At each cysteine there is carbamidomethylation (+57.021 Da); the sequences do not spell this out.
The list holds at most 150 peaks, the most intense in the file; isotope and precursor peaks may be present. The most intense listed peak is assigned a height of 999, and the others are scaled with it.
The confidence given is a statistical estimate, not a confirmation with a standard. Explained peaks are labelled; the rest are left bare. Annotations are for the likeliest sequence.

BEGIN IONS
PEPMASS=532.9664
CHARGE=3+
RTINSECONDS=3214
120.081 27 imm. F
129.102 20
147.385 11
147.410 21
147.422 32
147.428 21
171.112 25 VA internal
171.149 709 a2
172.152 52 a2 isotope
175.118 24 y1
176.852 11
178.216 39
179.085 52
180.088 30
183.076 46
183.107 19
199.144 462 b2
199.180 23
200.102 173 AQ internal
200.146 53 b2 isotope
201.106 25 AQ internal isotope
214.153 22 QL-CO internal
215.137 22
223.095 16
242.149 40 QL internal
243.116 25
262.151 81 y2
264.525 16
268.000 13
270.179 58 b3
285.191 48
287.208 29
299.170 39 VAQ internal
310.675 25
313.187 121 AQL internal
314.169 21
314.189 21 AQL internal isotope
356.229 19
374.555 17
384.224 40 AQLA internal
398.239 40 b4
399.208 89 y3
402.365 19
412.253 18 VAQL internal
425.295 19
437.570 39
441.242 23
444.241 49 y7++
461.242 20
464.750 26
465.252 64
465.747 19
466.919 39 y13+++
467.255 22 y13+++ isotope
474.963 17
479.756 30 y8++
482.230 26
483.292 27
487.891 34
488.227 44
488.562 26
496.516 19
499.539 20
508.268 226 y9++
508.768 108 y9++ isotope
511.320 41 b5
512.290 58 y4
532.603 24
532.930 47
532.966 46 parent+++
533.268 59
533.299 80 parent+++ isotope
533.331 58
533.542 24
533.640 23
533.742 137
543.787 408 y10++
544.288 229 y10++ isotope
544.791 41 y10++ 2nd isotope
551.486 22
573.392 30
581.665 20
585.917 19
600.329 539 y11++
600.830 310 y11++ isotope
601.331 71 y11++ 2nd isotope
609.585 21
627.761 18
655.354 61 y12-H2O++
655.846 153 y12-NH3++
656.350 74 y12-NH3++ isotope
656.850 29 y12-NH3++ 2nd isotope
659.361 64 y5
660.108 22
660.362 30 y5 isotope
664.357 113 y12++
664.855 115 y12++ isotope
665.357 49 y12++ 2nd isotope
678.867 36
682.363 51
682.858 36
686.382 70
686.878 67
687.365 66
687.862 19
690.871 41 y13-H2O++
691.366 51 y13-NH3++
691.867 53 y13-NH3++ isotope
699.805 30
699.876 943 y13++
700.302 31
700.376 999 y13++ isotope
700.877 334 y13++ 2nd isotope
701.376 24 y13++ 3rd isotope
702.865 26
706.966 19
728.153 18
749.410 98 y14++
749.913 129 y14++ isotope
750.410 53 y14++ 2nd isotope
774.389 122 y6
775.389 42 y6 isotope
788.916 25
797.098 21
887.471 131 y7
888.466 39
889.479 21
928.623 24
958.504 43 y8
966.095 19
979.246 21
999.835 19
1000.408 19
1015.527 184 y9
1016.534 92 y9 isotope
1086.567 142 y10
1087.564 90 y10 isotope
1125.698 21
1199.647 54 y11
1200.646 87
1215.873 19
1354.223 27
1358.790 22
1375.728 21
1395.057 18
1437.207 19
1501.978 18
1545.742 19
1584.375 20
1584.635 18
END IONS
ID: VVAQLAGALDFLHSR
Est. probability: 0.99
Elemental formula: C72H117N21O20 | Monoisotopic mass: 1595.8784 Da | Mass error: -0.6 ppm | Explained intensity: 78% | Neutral mass: 1595.877 Da | Order not fixed by the main ion series: none

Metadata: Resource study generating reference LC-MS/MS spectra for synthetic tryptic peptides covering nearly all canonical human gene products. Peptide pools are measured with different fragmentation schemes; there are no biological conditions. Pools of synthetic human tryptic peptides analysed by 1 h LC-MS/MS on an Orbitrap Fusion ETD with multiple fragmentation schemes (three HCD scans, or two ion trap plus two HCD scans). Sample conditions: run type: standard. Peptides were fragmented with HCD. Origin: chemical peptide synthesis.